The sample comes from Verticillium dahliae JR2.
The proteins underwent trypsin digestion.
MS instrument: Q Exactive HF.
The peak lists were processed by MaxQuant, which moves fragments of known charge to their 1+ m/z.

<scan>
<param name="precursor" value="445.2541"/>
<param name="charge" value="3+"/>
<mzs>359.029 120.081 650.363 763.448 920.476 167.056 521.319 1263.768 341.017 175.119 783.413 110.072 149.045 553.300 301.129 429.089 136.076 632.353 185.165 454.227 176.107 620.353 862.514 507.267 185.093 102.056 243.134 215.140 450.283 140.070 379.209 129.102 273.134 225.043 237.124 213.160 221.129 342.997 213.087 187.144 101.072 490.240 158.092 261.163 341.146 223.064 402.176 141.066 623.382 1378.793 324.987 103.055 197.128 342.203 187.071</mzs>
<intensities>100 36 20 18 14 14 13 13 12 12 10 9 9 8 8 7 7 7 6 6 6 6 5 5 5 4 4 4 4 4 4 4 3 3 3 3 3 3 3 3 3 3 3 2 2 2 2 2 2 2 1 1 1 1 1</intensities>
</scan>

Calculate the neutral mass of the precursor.
The neutral mass is 1332.740 Da, from (m/z − 1.00728) × 3.

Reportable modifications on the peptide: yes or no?
Modifications to report: none.

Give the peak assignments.
m/z 175.119: y1 +R
m/z 450.283: y3 +FK
m/z 521.319: y4 +A
m/z 261.163: y4^2+
m/z 650.363: y5 +E
m/z 763.448: y6 +I
m/z 862.514: y7 +V
m/z 158.092: y1-17
m/z 632.353: y5-18
m/z 213.087: b2-17
m/z 341.146: b3-18
m/z 454.227: b4-18
m/z 553.300: b5-18
m/z 101.072: a1
m/z 342.203: internal ELV
m/z 102.056: immonium E
m/z 120.081: immonium F

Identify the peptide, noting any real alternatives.
QTELVIEAFKR - high, 99%

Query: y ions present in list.
y1, y3, y4, y5, y6 and y7.

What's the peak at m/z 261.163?
The ion y4^2+ accounts for m/z 261.163: the last 4 residues (AFKR), charge 2+.

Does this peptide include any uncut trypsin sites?
The number of missed sites is 1: after K10.